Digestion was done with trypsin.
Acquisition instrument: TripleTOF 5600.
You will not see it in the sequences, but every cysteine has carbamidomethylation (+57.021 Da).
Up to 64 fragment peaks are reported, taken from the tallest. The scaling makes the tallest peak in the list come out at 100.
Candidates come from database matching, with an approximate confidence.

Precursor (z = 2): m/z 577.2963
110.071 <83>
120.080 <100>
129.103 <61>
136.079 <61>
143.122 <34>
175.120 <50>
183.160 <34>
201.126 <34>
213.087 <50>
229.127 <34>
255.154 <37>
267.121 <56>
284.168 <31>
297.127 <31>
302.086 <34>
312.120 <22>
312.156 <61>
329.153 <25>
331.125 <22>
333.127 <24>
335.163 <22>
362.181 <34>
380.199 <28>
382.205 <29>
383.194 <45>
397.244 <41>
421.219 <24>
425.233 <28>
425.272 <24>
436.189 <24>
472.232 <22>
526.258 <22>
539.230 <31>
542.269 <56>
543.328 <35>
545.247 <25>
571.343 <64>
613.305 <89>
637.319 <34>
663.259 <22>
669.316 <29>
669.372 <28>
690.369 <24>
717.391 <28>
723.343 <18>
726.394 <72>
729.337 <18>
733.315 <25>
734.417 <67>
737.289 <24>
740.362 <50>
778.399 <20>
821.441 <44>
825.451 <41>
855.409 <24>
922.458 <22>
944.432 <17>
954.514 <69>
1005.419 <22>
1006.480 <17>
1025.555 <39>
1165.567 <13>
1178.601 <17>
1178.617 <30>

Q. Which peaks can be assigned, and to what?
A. 175.120 (y1), 542.269 (y4), 613.305 (y5), 726.394 (y6), 825.451 (y7), 954.514 (y8), 1025.555 (y9), 922.458 (b8), 362.181 (y3-NH3), 312.120 (b3-NH3), 120.080 (F immonium), 136.079 (Y immonium)

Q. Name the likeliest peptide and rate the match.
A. QAEVIAYFGR (0.90)

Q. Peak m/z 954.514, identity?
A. m/z 954.514 is identified as y8, representing the last 8 residues (EVIAYFGR), charge 1+.

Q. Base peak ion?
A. Identity of m/z 120.080: F immonium - the immonium ion of phenylalanine.